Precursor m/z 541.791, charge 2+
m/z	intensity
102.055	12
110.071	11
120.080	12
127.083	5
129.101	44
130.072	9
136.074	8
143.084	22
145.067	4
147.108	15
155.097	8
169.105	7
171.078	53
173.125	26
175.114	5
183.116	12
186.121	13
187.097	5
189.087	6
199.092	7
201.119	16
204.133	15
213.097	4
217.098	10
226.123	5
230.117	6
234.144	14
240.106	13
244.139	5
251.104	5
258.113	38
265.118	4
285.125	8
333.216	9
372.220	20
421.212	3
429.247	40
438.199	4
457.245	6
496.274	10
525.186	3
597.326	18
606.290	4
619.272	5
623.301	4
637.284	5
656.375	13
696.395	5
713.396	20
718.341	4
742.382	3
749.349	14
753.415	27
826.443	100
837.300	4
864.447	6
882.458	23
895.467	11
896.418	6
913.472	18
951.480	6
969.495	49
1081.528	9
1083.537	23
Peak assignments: 102.055 -> imm. E, 136.074 -> imm. Y, 173.125 -> a2, 183.116 -> b2-H2O, 234.144 -> y2, 333.216 -> y3, 421.212 -> internal-GVTY, 496.274 -> y4, 597.326 -> y5, 696.395 -> y6, 753.415 -> y7, 864.447 -> y8-H2O, 882.458 -> y8, 951.480 -> y9-H2O, 969.495 -> y9
Candidates, best first:
#1 LSEGVTYVSK [99%]
Monoisotopic mass: 1081.5655 Da | Residues the ladder does not order: S9-K10

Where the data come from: Proteolytic enzyme: trypsin.